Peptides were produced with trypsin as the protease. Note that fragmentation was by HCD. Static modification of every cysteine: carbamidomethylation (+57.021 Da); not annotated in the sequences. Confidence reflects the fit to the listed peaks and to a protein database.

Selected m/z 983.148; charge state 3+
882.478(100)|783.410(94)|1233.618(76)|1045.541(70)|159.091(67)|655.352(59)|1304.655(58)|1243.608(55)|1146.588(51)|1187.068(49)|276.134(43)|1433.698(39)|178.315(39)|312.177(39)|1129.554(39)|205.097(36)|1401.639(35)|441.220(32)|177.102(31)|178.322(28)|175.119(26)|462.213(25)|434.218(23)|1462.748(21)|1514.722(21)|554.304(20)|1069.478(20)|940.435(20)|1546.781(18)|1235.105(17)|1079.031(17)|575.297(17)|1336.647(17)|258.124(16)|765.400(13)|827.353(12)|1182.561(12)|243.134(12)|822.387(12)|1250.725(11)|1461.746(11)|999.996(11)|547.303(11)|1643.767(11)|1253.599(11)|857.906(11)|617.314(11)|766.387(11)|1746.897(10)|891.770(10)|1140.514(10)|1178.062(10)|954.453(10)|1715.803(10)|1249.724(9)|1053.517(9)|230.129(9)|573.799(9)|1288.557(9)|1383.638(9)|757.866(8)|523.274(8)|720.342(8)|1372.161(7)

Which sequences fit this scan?
GFAWLDTGTHDSLLEASTYVQTIEHR
Certainty: near certain
Next best: nothing close

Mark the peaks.
| m/z | ion |
|---|---|
| 159.091 | imm. W |
| 175.119 | y1 |
| 177.102 | a2 |
| 205.097 | b2 |
| 243.134 | LE internal |
| 258.124 | b3-H2O |
| 276.134 | b3 |
| 312.177 | y2 |
| 434.218 | a4 |
| 441.220 | y3 |
| 462.213 | b4 |
| 523.274 | y8^2+ |
| 547.303 | a5 |
| 554.304 | y4 |
| 573.799 | y9^2+ |
| 575.297 | b5 |
| 617.314 | y10^2+ |
| 655.352 | y5 |
| 757.866 | b14^2+ |
| 765.400 | y6-H2O |
| 766.387 | y6-NH3 |
| 783.410 | y6 |
| 822.387 | b15^2+ |
| 857.906 | b16^2+ |
| 882.478 | y7 |
| 999.996 | y17^2+ |
| 1045.541 | y8 |
| 1079.031 | y19^2+ |
| 1129.554 | y20^2+ |
| 1146.588 | y9 |
| 1178.062 | y21-H2O^2+ |
| 1187.068 | y21^2+ |
| 1233.618 | y10 |
| 1235.105 | y22-NH3^2+ |
| 1243.608 | y22^2+ |
| 1288.557 | b12 |
| 1304.655 | y11 |
| 1336.647 | y23^2+ |
| 1372.161 | y24^2+ |
| 1383.638 | b13-H2O |
| 1401.639 | b13 |
| 1433.698 | y12 |
| 1514.722 | b14 |
| 1546.781 | y13 |
| 1643.767 | b15 |
| 1746.897 | y15 |

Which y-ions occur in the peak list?
y1, y2, y3, y4, y5, y6, y7, y8, y9, y10, y11, y12, y13, y15, y17, y19, y20, y21, y22, y23 and y24.

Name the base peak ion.
m/z 882.478: y7, the last 7 residues (VQTIEHR), charge 1+.

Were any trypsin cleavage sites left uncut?
No missed cleavages.